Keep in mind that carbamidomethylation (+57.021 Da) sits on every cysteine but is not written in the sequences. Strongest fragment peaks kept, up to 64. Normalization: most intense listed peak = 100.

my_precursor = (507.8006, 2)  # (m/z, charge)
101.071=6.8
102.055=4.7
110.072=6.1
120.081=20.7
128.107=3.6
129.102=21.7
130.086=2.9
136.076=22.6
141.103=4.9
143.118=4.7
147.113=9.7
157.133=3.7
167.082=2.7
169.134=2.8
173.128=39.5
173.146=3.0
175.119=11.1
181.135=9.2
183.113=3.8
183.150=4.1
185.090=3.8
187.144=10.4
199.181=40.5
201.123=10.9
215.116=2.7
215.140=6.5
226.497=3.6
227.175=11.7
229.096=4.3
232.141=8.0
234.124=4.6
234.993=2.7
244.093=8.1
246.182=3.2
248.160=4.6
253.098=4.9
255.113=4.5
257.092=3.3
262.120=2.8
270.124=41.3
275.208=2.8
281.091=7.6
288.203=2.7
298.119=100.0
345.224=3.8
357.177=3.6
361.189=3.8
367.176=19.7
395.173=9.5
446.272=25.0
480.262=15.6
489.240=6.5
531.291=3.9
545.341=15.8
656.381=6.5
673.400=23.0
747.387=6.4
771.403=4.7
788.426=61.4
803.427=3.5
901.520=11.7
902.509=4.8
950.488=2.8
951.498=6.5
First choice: LLDQVTLGR
Match confidence: near certain
Elemental formula: C44H79N13O14 | Error: -0.3 ppm | Explained intensity: 30% | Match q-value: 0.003 | Protein match: Cell division control protein 53 (CDC53, Q12018) | Protein's organism: Saccharomyces cerevisiae | Neutral mass: 1013.587 Da | Termini: one end was not made by the enzyme
Ion assignments: 101.07: immonium Q; 175.12: y1; 199.18: a2; 215.12: y2-NH3; 227.18: b2; 232.14: y2; 345.22: y3; 357.18: LDQ internal; 446.27: y4; 545.34: y5; 673.40: y6; 771.40: y7-NH3; 788.43: y7

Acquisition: The sample under study is from Saccharomyces cerevisiae. Recorded for this sample: strain: W303 background; material: cell extract immunoprecipitate; time: mid S-phase; extract: IgG immunoprecipitation, gel lane cut into 40 slices. The proteins underwent trypsin digestion. Instrument for these spectra: Orbitrap Exploris 480.